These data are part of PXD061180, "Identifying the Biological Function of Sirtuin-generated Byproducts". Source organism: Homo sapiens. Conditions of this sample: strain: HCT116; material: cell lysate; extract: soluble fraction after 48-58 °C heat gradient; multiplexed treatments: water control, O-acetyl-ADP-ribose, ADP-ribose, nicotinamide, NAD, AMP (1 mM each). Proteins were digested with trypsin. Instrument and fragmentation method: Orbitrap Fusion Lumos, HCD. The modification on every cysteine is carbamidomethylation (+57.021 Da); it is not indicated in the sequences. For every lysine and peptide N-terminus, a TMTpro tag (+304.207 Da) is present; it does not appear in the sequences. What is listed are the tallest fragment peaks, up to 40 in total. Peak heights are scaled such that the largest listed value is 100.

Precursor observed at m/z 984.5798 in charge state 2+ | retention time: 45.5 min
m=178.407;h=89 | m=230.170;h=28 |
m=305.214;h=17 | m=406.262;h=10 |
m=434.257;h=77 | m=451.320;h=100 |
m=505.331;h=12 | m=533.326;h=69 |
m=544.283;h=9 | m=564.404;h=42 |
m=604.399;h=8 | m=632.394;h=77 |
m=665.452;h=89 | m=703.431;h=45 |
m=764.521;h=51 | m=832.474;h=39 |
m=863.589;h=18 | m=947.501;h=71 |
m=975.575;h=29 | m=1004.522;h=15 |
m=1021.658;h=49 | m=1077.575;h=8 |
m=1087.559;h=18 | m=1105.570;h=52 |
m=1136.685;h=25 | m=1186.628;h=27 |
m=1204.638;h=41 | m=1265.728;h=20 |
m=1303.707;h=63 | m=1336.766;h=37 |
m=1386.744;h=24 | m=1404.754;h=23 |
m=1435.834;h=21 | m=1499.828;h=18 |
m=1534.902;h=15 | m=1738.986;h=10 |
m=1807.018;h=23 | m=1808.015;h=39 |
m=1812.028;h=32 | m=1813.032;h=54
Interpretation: EVVAEDGTVVTIK
Confidence in the match: almost certain
Mass error: +0.7 ppm
Explained intensity: 81%
Cleavages seen: 12 of 12
Protein match: Kelch domain-containing protein 4 (KLHDC4, Q8TBB5)
Residues: 387-399
Species: Homo sapiens
Order not shown by the fragments: none
Fragment matches: 305.21 = intact tag, 406.26 = a1, 434.26 = b1, 451.32 = y1, 505.33 = a2, 533.33 = b2, 564.40 = y2, 604.40 = a3, 632.39 = b3, 665.45 = y3, 703.43 = b4, 764.52 = y4, 832.47 = b5, 863.59 = y5, 947.50 = b6, 975.58 = parent-H2O 2+, 1004.52 = b7, 1021.66 = y7, 1077.58 = a8, 1087.56 = b8-H2O, 1105.57 = b8, 1136.69 = y8, 1186.63 = b9-H2O, 1204.64 = b9, 1265.73 = y9, 1303.71 = b10, 1336.77 = y10, 1386.74 = b11-H2O, 1404.75 = b11, 1435.83 = y11, 1499.83 = b12-H2O, 1534.90 = y12